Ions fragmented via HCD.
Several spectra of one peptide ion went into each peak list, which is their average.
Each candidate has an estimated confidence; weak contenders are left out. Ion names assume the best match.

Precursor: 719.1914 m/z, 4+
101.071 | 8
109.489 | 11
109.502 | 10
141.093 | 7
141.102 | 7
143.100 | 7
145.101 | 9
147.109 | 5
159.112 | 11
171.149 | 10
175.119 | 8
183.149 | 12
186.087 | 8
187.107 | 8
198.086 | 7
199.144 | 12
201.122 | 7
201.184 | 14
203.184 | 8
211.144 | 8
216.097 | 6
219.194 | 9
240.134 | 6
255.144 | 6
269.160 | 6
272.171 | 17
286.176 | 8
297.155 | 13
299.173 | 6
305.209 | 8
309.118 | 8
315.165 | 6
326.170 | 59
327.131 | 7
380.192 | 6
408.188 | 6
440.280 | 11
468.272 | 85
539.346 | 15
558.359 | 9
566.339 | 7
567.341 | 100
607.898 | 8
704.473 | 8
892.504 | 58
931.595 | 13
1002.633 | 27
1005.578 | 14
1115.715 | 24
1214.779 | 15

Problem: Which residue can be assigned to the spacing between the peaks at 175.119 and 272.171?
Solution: The difference is 97.052, which corresponds to proline (P), residue mass 97.053.

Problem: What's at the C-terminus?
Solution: Arginine, R.

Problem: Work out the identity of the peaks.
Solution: 567.34 [b2+], 468.27 [b1+], 326.17 [int(PLD)], 892.50 [b5+], 1002.63 [y6+], 1115.72 [y7+], 272.17 [y2+], 539.35 [a2+], 1214.78 [y8+], 1005.58 [b6+], 931.60 [y5+], 183.15 [int(PL-CO)], 199.14 [int(VV)], 159.11 [int(SV-CO)], 440.28 [a1+], 171.15 [int(VV-CO)], 558.36 [y7++], 305.21 [cleaved tag], 286.18 [int(SVV)], 607.90 [y8++], 101.07 [immonium Q], 704.47 [y3+], 187.11 [int(SV)], 175.12 [y1+], 186.09 [int(QG)], 211.14 [int(PL)], 198.09 [int(GAS-H2O)], 315.17 [int(GASV)], 216.10 [int(GAS)], 255.14 [y2-NH3+], 299.17 [int(LQG)]

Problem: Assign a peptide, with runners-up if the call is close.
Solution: [iTRAQ8plex]-YVPLDLLQGASVVVLANLK[iTRAQ8plex]PR [secure]

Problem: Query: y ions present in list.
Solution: y1, y2, y3, y5, y6, y7 and y8.